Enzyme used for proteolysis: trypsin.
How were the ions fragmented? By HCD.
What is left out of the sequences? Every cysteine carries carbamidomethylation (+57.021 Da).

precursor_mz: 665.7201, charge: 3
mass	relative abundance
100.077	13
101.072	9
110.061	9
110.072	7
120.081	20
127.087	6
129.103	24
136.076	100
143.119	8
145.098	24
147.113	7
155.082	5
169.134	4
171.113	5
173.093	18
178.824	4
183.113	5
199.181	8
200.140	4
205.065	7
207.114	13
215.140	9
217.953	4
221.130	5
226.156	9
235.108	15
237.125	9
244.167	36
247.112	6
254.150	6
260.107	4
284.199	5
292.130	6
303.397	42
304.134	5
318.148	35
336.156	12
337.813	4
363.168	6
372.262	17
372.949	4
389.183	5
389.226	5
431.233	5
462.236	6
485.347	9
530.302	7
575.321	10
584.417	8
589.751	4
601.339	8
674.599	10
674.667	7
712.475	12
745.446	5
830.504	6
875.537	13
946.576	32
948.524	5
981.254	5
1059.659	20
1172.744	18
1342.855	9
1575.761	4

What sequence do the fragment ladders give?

Charge 3+ and m/z 665.7201 put the neutral mass of the precursor at 1994.138 Da.

Series: y; read from: C-terminus; start: water plus a proton (19.018):
y1 147.113: +128.095 = K
y2 244.167: +97.054 = P
y3 372.262: +128.095 = K
y4 485.347: +113.085 = L/I
y5 584.417: +99.070 = V
y6 712.475: +128.058 = Q
y7 875.537: +163.062 = Y
y8 946.576: +71.039 = A
y9 1059.659: +113.083 = L/I
y10 1172.744: +113.085 = L/I
y12 1342.855: +170.111 = possibly A + V, or G + L/I
Interval from the last y ion to the full peptide (MH+): 652.29 = a stretch of undetermined residues

Take a proton (1.007) as the start and read the b series from the N-terminus:
b2 173.093: +172.086 = possibly A + T
b3 336.156: +163.063 = Y

Given the precursor mass, the b ion at 336.156 and the y ion at 1342.855 break bonds that are 317.14 apart: a stretch of undetermined residues

Putting the steps together: <172.086>Y<317.14><170.111>LLAYQVLKPK. This is not a full sequence. L stands for leucine or isoleucine, which have the same mass.

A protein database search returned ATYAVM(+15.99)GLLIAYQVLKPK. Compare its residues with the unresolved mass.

Gap 172.086 -> AT (172.085)
Gap 317.14 -> AVM(+15.99) (317.141)
Gap 170.111 -> GL (170.106)
Total: 1994.127 Da calculated, 1994.138 Da from the precursor.

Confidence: 99%
Fragment assignments:
101.072,Imm-Q
129.103,y1-H2O
136.076,Imm-Y
143.119,int AV-CO
145.098,a2
147.113,y1
155.082,b2-H2O
171.113,int AV
173.093,b2
205.065,int M(+15.99)G
207.114,int YA-CO
226.156,y2-H2O
235.108,int YA
244.167,y2
247.112,int VM(+15.99)
284.199,y5-NH3²⁺
292.130,int YQ
304.134,int VM(+15.99)G
318.148,b3-H2O
336.156,b3
363.168,int AYQ
372.262,y3
389.183,b4-H2O
431.233,int M(+15.99)GLL
462.236,int AYQV
485.347,y4
584.417,y5
712.475,y6
745.446,y13²⁺
830.504,y15²⁺
875.537,y7
946.576,y8
1059.659,y9
1172.744,y10
1342.855,y12